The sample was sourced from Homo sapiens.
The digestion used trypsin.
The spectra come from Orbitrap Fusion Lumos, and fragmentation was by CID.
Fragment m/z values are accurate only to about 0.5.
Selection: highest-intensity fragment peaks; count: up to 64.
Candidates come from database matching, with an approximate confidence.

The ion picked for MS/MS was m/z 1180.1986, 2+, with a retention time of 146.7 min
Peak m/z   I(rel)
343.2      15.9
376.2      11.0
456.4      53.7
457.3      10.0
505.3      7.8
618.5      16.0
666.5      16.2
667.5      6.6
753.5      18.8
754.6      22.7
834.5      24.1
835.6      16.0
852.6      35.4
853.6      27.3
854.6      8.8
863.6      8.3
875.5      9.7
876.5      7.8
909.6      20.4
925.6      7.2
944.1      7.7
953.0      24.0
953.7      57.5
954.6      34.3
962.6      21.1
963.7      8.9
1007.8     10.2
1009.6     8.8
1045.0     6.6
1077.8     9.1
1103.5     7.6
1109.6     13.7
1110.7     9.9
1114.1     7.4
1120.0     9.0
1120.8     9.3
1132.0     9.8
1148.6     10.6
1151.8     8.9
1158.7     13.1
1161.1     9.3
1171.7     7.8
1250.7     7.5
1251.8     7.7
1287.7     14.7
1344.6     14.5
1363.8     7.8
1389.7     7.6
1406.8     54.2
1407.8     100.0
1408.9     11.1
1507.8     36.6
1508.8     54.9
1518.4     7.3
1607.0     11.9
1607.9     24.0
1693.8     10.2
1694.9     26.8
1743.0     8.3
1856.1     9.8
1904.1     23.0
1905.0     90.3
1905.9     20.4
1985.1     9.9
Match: (tmt)-LLPLSVTPEAFSGTVIEK(tmt)
Est. probability: 99%
Competing matches: -
Mods: a TMT 6/10/11-plex tag on the N-terminus and a TMT 6/10/11-plex tag on K18; Elemental formula: C104[13C]8H185N21[15N]2O31; Theoretical neutral mass: 2358.3816 Da; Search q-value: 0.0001; Protein: Unconventional prefoldin RPB5 interactor 1 (URI1, O94763); Protein's organism: Homo sapiens; Order taken from the database: P3-L4, P8-A10, G13-V15
What each peak is:
b1+: 343.2
y1+: 376.2
b2+: 456.4
b2+ isotope: 457.3
y2+: 505.3
y3+: 618.5
b4+: 666.5
b4+ isotope: 667.5
b5+: 753.5
y12++: 754.6
b6-H2O+: 834.5
b6-H2O+ isotope: 835.6
b6+: 852.6
y6+: 875.5
a7+: 925.6
b7+: 953.7
b7+ isotope: 954.6
y7+: 962.6
y7+ isotope: 963.7
y17++: 1009.6
y8+: 1109.6
y8+ isotope: 1110.7
b10+: 1250.7
y11-NH3+: 1389.7
y11+: 1406.8
y12+: 1507.8
y13+: 1607.0
y16+: 1904.1